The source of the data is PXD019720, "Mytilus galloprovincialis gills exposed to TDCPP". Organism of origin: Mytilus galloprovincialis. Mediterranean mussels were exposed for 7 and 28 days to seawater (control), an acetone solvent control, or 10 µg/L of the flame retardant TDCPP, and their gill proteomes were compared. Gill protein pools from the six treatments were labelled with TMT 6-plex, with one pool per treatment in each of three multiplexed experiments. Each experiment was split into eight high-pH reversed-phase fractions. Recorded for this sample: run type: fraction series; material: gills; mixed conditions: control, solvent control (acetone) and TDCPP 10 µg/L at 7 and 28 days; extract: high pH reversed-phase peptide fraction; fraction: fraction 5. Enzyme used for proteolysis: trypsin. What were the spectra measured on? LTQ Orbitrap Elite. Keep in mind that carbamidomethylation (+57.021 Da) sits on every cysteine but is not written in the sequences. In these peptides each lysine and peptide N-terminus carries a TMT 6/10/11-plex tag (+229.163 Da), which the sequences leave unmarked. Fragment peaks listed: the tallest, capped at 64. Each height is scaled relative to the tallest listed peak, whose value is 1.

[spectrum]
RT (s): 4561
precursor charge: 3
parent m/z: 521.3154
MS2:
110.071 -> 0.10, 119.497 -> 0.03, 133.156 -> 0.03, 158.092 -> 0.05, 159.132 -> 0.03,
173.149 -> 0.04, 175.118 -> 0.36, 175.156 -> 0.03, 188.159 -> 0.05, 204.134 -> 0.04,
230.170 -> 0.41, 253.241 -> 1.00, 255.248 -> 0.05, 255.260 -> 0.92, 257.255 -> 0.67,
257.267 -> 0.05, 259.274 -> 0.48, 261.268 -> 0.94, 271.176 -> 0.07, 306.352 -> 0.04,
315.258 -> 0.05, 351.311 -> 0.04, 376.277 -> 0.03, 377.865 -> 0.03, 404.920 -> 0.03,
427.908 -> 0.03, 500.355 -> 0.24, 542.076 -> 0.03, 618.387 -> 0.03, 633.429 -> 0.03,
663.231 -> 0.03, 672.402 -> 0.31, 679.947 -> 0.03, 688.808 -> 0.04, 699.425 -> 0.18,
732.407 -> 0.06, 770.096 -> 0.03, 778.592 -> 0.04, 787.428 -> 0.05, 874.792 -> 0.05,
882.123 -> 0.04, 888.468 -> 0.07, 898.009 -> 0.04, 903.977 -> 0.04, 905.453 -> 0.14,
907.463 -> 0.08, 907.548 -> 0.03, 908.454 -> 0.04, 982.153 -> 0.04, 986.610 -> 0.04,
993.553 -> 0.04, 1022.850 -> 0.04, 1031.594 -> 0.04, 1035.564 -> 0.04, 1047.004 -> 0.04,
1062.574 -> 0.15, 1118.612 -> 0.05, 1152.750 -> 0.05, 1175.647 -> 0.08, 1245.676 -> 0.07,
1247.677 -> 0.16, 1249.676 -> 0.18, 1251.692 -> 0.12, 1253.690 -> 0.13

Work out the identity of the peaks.
y1 +R (175.118); y4 +IVL (500.355); y6 +GD (672.402); y7 +D (787.428); y8 +T (888.468); b6 (1062.574); y1-NH3 (158.092); y2-NH3 (271.176); intact tag (230.170)

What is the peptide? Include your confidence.
SKTDGDIVLR
Certainty: firm, 99%

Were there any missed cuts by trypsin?
After K2; 1 in total.

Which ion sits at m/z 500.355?
The annotation at m/z 500.355 is y4, which stands for the last 4 residues (IVLR), charge 1+.

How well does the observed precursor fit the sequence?
The calculated m/z comes out at 521.3153, for an error of +0.2 ppm.

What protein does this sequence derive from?
Cilia- and flagella-associated protein 126 (MGAL_10B037626, A0A8B6HJY0), residues 94 to 103.